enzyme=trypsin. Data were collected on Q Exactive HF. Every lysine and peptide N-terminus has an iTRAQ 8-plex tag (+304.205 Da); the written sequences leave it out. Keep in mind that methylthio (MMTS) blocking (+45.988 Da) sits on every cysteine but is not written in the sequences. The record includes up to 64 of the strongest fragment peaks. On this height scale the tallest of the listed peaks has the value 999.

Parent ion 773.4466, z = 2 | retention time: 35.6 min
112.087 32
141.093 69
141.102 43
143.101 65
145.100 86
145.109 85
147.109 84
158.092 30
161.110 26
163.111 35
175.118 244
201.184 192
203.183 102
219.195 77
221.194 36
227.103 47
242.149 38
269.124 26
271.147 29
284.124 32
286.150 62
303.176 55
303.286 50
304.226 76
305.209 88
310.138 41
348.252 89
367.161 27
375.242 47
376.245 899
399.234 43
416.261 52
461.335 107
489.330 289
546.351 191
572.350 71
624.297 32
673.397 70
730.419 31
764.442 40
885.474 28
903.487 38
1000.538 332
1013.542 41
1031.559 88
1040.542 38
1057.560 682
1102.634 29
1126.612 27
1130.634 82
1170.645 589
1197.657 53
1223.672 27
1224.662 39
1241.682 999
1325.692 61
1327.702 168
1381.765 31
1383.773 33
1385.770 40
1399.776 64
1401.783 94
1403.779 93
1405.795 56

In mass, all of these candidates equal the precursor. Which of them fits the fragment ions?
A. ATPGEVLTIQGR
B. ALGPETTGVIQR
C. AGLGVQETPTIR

Answer: B
Matched b and y ions stand at 3 for A, 14 for B and 5 for C.

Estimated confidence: 99%
Peak annotations: Imm-R-NH3 at 112.087 | y1-NH3+ at 158.092 | y1+ at 175.118 | internal PE at 227.103 | internal IQ at 242.149 | internal GPE at 284.124 | y2-NH3+ at 286.150 | y2+ at 303.176 | tag ion at 305.209 | a1+ at 348.252 | b1+ at 376.245 | y3-NH3+ at 399.234 | y3+ at 416.261 | a2+ at 461.335 | b2+ at 489.330 | b3+ at 546.351 | y5+ at 572.350 | y6+ at 673.397 | precursor-H2O++ at 764.442 | y8-H2O+ at 885.474 | y8+ at 903.487 | y9+ at 1000.538 | b8+ at 1031.559 | y10-NH3+ at 1040.542 | y10+ at 1057.560 | a9+ at 1102.634 | b9+ at 1130.634 | y11+ at 1170.645